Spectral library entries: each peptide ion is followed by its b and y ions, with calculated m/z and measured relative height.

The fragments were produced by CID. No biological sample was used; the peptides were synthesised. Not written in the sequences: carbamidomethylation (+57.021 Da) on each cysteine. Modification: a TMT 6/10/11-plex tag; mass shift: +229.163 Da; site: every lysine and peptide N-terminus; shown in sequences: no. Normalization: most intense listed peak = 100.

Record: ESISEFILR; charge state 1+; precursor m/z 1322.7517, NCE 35
446.245 <6> b2
548.355 <24> y4
559.329 <10> b3
646.361 <11> b4
677.398 <3> y5
764.430 <3> y6
775.404 <41> b5
877.514 <6> y7
922.472 <83> b6
964.546 <87> y8
1035.556 <100> b7
1148.640 <84> b8

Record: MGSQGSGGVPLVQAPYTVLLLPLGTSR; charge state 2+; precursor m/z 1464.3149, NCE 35
418.232 <1> b2
505.264 <4> b3
533.304 <2> y5
630.357 <44> y6
633.323 <7> b4
690.344 <5> b5
715.424 <3> y13^2
743.441 <24> y7
777.376 <10> b6
814.972 <2> y15^2
834.398 <10> b7
856.525 <3> y8
864.506 <3> y16^2
891.419 <58> b8
921.048 <1> y17^2
969.609 <18> y9
990.488 <100> b9
1068.678 <10> y10
1076.130 <2> y21^2
1087.540 <6> b10
1169.725 <20> y11
1200.624 <26> b11
1299.693 <30> b12
1332.789 <6> y12
1427.751 <29> b13
1429.841 <70> y13
1498.789 <35> b14
1500.878 <39> y14
1628.937 <21> y15
1728.005 <14> y16
1859.952 <4> b17
1938.142 <90> y18
1959.021 <4> b18

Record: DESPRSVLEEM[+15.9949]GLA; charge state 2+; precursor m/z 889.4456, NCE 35
345.197 <57> b1
474.240 <38> b2
557.309 <10> b8^2
561.272 <19> b3
621.830 <67> b9^2
686.351 <100> b10^2
759.869 <33> b11^2
788.380 <33> b12^2
814.426 <38> b5
844.922 <52> b13^2
1000.526 <10> b7
1113.610 <14> b8
1217.620 <14> y11
1242.653 <19> b9
1304.651 <19> y12
1371.695 <14> b10
1433.694 <24> y13

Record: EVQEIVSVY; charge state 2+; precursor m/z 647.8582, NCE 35
368.182 <40> y3
467.250 <20> y4
828.466 <40> b5
927.535 <100> b6
1014.567 <20> b7